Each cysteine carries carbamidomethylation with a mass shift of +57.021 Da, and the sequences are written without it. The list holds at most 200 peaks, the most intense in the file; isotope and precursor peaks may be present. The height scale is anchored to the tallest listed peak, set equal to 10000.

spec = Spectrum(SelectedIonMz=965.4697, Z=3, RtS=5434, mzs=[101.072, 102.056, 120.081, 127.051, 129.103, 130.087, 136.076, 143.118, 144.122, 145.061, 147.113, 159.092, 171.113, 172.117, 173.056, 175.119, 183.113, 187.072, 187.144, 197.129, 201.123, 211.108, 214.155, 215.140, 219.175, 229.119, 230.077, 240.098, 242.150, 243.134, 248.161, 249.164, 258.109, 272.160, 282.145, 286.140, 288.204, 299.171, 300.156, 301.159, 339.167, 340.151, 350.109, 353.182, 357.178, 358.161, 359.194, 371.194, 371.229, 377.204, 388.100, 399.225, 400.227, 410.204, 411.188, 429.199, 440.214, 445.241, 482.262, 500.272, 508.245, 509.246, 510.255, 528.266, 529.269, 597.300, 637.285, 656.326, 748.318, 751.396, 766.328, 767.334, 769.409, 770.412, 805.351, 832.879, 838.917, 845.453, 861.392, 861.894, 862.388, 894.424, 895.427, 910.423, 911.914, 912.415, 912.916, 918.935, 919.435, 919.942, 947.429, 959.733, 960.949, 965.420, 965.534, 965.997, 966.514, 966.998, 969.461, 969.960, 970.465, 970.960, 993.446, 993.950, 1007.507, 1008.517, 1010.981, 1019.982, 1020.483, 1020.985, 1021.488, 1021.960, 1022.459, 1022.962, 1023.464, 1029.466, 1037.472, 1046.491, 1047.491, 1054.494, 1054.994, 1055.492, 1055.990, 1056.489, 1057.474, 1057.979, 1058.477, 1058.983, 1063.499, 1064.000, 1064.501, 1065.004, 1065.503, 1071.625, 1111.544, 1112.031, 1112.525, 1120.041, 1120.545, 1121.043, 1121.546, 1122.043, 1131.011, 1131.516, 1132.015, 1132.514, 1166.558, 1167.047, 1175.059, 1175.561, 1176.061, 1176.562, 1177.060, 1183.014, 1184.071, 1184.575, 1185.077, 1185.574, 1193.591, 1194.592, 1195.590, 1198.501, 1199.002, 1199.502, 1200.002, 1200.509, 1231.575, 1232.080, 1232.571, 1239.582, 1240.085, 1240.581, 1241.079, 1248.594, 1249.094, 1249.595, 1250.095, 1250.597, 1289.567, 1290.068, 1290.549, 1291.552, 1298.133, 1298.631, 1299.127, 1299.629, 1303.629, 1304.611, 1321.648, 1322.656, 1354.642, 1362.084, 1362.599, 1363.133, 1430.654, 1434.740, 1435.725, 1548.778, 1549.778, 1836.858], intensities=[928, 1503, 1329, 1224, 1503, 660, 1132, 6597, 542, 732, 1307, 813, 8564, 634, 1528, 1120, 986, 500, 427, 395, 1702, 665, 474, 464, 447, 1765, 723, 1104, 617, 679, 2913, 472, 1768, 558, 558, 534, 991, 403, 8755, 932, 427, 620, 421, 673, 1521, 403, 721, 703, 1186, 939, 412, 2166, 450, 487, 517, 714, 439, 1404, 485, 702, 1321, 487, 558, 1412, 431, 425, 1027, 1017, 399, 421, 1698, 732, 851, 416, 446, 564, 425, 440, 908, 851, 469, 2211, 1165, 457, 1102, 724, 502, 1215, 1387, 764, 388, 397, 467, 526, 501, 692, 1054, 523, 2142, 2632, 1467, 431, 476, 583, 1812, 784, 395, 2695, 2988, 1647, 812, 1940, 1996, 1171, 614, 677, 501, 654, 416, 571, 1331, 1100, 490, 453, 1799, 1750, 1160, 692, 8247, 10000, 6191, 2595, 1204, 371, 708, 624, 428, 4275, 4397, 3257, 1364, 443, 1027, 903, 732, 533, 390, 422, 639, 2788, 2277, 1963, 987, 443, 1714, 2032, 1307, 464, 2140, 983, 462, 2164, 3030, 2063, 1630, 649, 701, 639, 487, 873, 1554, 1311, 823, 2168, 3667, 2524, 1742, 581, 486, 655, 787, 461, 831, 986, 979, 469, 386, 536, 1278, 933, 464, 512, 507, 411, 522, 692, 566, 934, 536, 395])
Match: GLEVEQLSTTCQNLQWLKEEMETK, probability 0.99
Chemical formula: C123H200N32O44S2
Precursor error: +1.2 ppm
Cleavages seen: 22 of 23
Source protein: Myomegalin (PDE4DIP, Q5VU43)
Location: 545-568
Protein's organism: Homo sapiens
Observed mass: 2893.387 Da
Peak identities: 101.072 imm. Q, 102.056 imm. E, 129.103 y1-H2O, 130.087 y1-NH3, 143.118 a2, 144.122 a2 isotope, 147.113 y1, 159.092 imm. W, 171.113 b2, 172.117 b2 isotope, 183.113 int LS-H2O, 201.123 int LS, 211.108 int EV-H2O, 214.155 int QL-CO, 215.140 int LE-CO, 229.119 int EV, 240.098 int EQ-H2O, 242.150 int QL, 243.134 int LE, 248.161 y2, 249.164 y2 isotope, 258.109 int EQ, 272.160 a3, 282.145 b3-H2O, 300.156 b3, 301.159 b3 isotope, 339.167 int VEQ-H2O, 340.151 int EVE-H2O, 353.182 int EQL-H2O, 357.178 int VEQ, 358.161 int EVE, 359.194 y3-H2O, 371.194 int EQL, 371.229 a4, 377.204 y3, 399.225 b4, 400.227 b4 isotope, 500.272 a5, 508.245 y4, 509.246 y4 isotope, 510.255 b5-H2O, 528.266 b5, 529.269 b5 isotope, 597.300 y9++, 637.285 y5, 656.326 b6, 748.318 y6-H2O, 751.396 b7-H2O, 766.328 y6, 767.334 y6 isotope, 769.409 b7, 770.412 b7 isotope, 838.917 y13++, 894.424 y7, 895.427 y7 isotope, 910.423 y14-NH3++, 918.935 y14++, 919.435 y14++ isotope, 919.942 y14++ 2nd isotope, 960.949 y15-NH3++, 969.461 y15++, 969.960 y15++ isotope, 970.465 y15++ 2nd isotope, 970.960 y15++ 3rd isotope, 1007.507 y8, 1008.517 y8 isotope, 1010.981 y16-H2O++, 1019.982 y16++, 1020.483 y16++ isotope, 1020.985 y16++ 2nd isotope, 1021.488 y16++ 3rd isotope, 1054.494 y17-H2O++, 1054.994 y17-NH3++, 1055.492 y17-NH3++ isotope, 1055.990 y17-NH3++ 2nd isotope, 1056.489 y17-NH3++ 3rd isotope, 1063.499 y17++, 1064.000 y17++ isotope, 1064.501 y17++ 2nd isotope, 1065.004 y17++ 3rd isotope, 1120.041 y18++, 1120.545 y18++ isotope, 1121.043 y18++ 2nd isotope, 1121.546 y18++ 3rd isotope, 1175.059 y19-H2O++, 1184.071 y19++, 1184.575 y19++ isotope, 1185.077 y19++ 2nd isotope, 1185.574 y19++ 3rd isotope, 1193.591 y9, 1194.592 y9 isotope, 1195.590 y9 2nd isotope, 1239.582 y20-H2O++, 1240.085 y20-NH3++, 1240.581 y20-NH3++ isotope, 1241.079 y20-NH3++ 2nd isotope, 1248.594 y20++, 1249.094 y20++ isotope, 1249.595 y20++ 2nd isotope, 1250.095 y20++ 3rd isotope, 1298.133 y21++, 1298.631 y21++ isotope, 1299.127 y21++ 2nd isotope, 1299.629 y21++ 3rd isotope, 1303.629 y10-H2O, 1304.611 y10-NH3, 1321.648 y10, 1322.656 y10 isotope, 1434.740 y11, 1548.778 y12, 1549.778 y12 isotope, 1836.858 y14

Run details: The specimen is from Homo sapiens. Recorded for this sample: material: kidney tissue; method: LC-MS/MS, Q Exactive HF. Peptides were generated by digestion with trypsin. Note that fragmentation was by HCD.